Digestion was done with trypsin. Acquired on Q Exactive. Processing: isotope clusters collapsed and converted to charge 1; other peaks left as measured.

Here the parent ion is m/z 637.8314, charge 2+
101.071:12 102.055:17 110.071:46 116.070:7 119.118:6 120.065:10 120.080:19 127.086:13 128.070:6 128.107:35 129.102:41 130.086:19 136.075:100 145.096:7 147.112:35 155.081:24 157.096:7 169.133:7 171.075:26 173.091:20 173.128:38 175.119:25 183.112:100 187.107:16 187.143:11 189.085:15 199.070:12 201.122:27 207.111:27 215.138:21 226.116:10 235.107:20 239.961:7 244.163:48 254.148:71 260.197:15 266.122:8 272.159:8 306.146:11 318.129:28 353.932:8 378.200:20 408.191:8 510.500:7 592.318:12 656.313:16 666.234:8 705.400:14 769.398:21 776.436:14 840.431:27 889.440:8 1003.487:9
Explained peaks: 147.112 y1, 244.163 y2, 656.313 y5, 769.398 y6, 840.431 y7, 1003.487 y8, 201.122 b2, 272.159 b3, 129.102 y1-H2O, 130.086 y1-NH3, 592.318 y5-CH4SO, 705.400 y6-CH4SO, 776.436 y7-CH4SO, 183.112 b2-H2O, 254.148 b3-H2O, 173.128 a2, 145.096 int. TA-CO, 155.081 int. TA-H2O, 173.091 int. TA, 207.111 int. AY-CO, 235.107 int. AY, 266.122 int. QH, 101.071 imm(Q), 110.071 imm(H), 136.075 imm(Y)
Plausible peptides:
* VTAYALM(+15.99)QHPK (prob. 99%)
Formula: C57H91N15O16S
Theoretical neutral mass: 1273.6489 Da
Matched intensity: 67%
Bond coverage: 7 of 10
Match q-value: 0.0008
Neutral mass: 1273.648 Da